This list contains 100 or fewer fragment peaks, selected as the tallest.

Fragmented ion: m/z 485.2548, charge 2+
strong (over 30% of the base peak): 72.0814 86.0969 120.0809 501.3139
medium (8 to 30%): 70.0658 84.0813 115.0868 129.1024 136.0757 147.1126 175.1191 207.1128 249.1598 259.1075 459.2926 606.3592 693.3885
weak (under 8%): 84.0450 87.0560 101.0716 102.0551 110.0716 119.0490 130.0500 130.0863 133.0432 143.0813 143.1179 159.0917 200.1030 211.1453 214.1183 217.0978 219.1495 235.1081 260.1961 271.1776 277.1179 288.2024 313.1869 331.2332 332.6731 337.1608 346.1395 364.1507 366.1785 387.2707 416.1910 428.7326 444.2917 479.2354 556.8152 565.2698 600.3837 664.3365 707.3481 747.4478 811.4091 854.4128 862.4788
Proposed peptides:
- (+42.01)-SFSFGAALK, probability 99%
Monoisotopic mass: 968.4967 Da; Intensity explained: 59%; Bond coverage: 7 of 8; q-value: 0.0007; Protein match: Delta-aminolevulinic acid dehydratase (NEMVEDRAFT_v1g171543, A7SKC3); Protein positions: 2-10
Peak assignments:
84.0813: immonium K-17
86.0969: immonium L/I
102.0551: a1
115.0868: internal AA-28
120.0809: immonium F
129.1024: y1-18
130.0500: b1
130.0863: y1-17
143.0813: internal AA
147.1126: y1
200.1030: internal GAA
207.1128: internal FS-28
217.0978: internal FS-18
235.1081: internal FS
259.1075: b2-18
260.1961: y2
277.1179: b2
313.1869: internal GAAL
331.2332: y3
346.1395: b3-18
364.1507: b3
459.2926: y5
606.3592: y6
693.3885: y7

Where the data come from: Sample species: Nematostella vectensis. Digestion was done with trypsin. Acquired on Q Exactive. Fragment peaks have been charge-reduced to 1+ wherever their charge could be determined.